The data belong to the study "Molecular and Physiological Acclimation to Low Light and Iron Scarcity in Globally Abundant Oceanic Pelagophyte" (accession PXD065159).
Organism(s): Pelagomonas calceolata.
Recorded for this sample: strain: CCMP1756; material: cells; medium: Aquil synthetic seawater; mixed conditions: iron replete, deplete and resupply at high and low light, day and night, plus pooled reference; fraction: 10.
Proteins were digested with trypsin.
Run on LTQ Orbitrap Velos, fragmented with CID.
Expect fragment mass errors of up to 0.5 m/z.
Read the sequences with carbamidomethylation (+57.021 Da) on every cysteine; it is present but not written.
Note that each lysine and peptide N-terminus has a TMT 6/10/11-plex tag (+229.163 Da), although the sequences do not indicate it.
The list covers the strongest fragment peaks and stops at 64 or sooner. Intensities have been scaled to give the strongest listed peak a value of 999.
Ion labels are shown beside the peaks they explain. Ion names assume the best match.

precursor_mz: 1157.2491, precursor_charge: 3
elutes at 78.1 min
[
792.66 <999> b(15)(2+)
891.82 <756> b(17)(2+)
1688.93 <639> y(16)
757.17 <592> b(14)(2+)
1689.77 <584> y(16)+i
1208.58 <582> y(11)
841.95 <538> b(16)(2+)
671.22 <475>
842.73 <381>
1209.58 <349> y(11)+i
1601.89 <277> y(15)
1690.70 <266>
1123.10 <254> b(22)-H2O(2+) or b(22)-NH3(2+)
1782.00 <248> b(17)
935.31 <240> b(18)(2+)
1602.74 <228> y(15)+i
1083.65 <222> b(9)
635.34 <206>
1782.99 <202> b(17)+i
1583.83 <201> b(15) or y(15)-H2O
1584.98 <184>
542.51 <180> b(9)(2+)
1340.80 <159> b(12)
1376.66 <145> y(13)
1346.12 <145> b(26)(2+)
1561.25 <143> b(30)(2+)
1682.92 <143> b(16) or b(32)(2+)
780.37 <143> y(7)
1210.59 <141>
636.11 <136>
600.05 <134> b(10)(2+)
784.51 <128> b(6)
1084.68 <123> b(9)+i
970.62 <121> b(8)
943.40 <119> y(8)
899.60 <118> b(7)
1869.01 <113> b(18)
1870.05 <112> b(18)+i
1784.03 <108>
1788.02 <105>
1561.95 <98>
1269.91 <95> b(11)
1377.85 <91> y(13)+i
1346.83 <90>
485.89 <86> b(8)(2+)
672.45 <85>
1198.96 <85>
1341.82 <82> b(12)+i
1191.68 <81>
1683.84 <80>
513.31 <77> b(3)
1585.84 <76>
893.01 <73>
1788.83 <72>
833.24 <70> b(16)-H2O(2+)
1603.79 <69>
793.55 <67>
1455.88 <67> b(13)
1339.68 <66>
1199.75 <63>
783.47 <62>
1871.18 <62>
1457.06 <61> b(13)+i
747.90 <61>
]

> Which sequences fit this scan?
* GLLSALDALDAADGAVVSPQPAPPAYSDNNPFS (confident, 99%)

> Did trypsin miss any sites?
No.

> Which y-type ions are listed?
y7, y8, y11, y13, y15 and y16.

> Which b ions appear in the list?
b3, b6, b7, b8, b9, b10, b11, b12, b13, b14, b15, b16, b17, b18, b26 and b30.

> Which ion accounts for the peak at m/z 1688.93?
The identity of the m/z 1688.93 peak is y(16): the last 16 residues (SPQPAPPAYSDNNPFS), charge 1+.